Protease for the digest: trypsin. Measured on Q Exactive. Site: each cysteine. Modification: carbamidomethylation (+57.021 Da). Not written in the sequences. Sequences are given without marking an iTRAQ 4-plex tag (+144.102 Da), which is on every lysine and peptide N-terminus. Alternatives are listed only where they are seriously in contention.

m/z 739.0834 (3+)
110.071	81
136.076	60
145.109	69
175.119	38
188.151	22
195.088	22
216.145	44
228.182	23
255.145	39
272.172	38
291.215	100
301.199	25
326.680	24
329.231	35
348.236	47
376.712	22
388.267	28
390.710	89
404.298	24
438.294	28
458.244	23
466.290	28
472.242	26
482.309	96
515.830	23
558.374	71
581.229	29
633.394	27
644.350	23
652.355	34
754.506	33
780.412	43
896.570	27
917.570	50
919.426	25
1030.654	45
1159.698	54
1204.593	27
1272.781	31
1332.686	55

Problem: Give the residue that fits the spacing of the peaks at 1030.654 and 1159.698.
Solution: The gap comes to 129.044. The residue that fits is glutamate (E), residue mass 129.043.

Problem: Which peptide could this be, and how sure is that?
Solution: ALHGEQYLELYKPLPR (near certain)

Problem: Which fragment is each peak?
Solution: 110.071 [imm H]; 136.076 [imm Y]; 145.109 [tag ion]; 175.119 [y1]; 188.151 [a1]; 195.088 [internal-HG]; 216.145 [b1]; 255.145 [y2-17]; 272.172 [y2]; 326.680 [b5^2]; 329.231 [b2]; 390.710 [b6^2]; 438.294 [a3]; 466.290 [b3]; 472.242 [b7^2]; 482.309 [y4]; 515.830 [y7^2]; 652.355 [b5]; 754.506 [y5]; 780.412 [b6]; 917.570 [y6]; 1030.654 [y7]; 1159.698 [y8]; 1272.781 [y9]

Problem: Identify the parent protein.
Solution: Peroxisomal multifunctional enzyme type 2 (Hsd17b4, P51660), residues 403 to 418.

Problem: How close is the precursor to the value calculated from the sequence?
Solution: Error -5.5 ppm vs. calculated m/z 739.0874.

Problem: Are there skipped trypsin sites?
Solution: None present.

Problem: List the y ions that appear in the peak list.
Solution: y1, y2, y4, y5, y6, y7, y8 and y9.